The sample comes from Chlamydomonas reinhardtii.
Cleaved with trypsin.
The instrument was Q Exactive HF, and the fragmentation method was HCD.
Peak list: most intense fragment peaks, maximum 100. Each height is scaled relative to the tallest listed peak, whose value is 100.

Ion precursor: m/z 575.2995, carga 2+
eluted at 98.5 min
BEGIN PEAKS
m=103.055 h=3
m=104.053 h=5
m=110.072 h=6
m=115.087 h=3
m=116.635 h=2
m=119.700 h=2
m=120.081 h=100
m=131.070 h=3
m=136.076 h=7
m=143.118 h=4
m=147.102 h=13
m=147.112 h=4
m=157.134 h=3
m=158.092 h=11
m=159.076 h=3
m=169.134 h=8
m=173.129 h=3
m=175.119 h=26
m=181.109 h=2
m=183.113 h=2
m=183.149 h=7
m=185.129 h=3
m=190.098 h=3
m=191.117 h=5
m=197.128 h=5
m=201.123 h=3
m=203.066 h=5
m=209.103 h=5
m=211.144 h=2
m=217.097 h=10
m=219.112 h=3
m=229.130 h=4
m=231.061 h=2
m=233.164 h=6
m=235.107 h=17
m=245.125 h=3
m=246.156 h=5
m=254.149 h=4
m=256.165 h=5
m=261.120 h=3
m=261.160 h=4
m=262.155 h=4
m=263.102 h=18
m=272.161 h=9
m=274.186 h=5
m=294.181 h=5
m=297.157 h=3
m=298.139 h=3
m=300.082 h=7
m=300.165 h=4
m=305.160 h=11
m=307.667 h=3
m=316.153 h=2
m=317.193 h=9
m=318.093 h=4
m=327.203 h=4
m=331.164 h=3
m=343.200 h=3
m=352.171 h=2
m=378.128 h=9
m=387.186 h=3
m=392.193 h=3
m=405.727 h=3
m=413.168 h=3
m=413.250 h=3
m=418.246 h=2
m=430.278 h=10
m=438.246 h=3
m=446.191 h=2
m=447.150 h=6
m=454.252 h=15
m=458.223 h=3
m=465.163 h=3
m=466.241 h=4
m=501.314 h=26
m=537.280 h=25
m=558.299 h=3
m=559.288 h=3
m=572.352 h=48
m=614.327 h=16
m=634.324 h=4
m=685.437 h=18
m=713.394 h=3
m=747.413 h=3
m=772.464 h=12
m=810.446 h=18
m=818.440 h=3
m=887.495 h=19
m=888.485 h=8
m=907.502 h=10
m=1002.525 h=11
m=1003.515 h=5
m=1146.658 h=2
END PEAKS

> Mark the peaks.
| m/z | ion |
|---|---|
| 175.119 | y1 +R |
| 246.156 | y2 +A |
| 317.193 | y3 +A |
| 430.278 | y4 +L |
| 501.314 | y5 +A |
| 572.352 | y6 +A |
| 685.437 | y7 +L |
| 772.464 | y8 +S |
| 887.495 | y9 +D |
| 1002.525 | y10 +D |
| 263.102 | b2 +FD |
| 378.128 | b3 +D |
| 465.163 | b4 +S |
| 158.092 | y1-NH3 |
| 229.130 | y2-NH3 |
| 300.165 | y3-NH3 |
| 413.250 | y4-NH3 |
| 447.150 | b4-H2O |
| 235.107 | a2 |
| 157.134 | int LA-CO |
| 173.129 | int SL-CO |
| 183.113 | int SL-H2O |
| 185.129 | int LA |
| 201.123 | int SL |
| 203.066 | int DS |
| 231.061 | int DD |
| 254.149 | int SLA-H2O |
| 256.165 | int LAA |
| 272.161 | int SLA |
| 298.139 | int DSL-H2O |
| 300.082 | int DDS-H2O |
| 316.153 | int DSL |
| 318.093 | int DDS |
| 327.203 | int AALA |
| 343.200 | int SLAA |
| 387.186 | int DSLA |
| 120.081 | F immonium |

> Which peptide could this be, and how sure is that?
FDDSLAALAAR (prob. 99%)
Likely co-fragmented peptide: HASGLAPLAPPVPNEVR (3+), giving b2 209.103, y2 274.186, b5 466.241, b6 537.280, y5 614.327, y6 713.394, b8 747.413, y7 810.446, y8 907.502